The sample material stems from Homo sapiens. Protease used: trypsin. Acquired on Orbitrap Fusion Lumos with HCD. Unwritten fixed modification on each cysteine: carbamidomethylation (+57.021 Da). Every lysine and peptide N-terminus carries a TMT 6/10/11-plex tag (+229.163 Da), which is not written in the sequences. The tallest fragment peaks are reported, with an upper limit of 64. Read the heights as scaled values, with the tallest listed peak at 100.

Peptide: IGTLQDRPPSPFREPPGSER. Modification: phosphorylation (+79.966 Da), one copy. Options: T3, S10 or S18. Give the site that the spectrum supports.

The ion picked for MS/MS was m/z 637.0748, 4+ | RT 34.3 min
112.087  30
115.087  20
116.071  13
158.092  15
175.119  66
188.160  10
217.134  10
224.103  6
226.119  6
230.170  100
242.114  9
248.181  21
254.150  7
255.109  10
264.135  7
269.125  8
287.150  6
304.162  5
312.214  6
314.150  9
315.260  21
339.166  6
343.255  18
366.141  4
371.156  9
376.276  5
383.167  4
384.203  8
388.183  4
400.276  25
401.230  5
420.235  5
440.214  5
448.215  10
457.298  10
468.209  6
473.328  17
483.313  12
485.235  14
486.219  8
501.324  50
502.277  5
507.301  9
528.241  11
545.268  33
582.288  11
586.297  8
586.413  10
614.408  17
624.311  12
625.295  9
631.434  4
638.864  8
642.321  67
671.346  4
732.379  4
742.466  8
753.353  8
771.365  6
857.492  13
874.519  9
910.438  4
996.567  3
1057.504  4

Ion(s) b3+ at 501.324, b4+ at 614.408 and b6+ at 857.492: match for S10, no match for T3. The ions y4+ at 448.215, y5+ at 545.268 and y6+ at 642.321 fit S10 and not S18. Site assignment: S10 (IGTLQDRPPS[+79.9663]PFREPPGSER).

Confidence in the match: 99%
Fragment ions: 175.12 (y1+); 304.16 (y2+); 448.22 (y4+); 545.27 (y5+); 642.32 (y6+); 771.37 (y7+); 586.30 (y10++); 343.26 (b1+); 400.28 (b2+); 501.32 (b3+); 614.41 (b4+); 742.47 (b5+); 857.49 (b6+); 507.30 (b7++); 158.09 (y1-NH3+); 528.24 (y5-NH3+); 264.14 (y5-H2O++); 624.31 (y6-H2O+); 625.30 (y6-NH3+); 753.35 (y7-H2O+); 910.44 (y8-NH3+); 1057.50 (y9-NH3+); 483.31 (b3-H2O+); 996.57 (b7-NH3+); 638.86 (b10-H3PO4++); 315.26 (a1+); 473.33 (a3+); 586.41 (a4+); 224.10 (int PGS-H2O); 242.11 (int PGS); 339.17 (int PPGS); 371.16 (int PGSE); 401.23 (int PFR); 468.21 (int PPGSE); 112.09 (Imm-R-NH3); 230.17 (whole tag)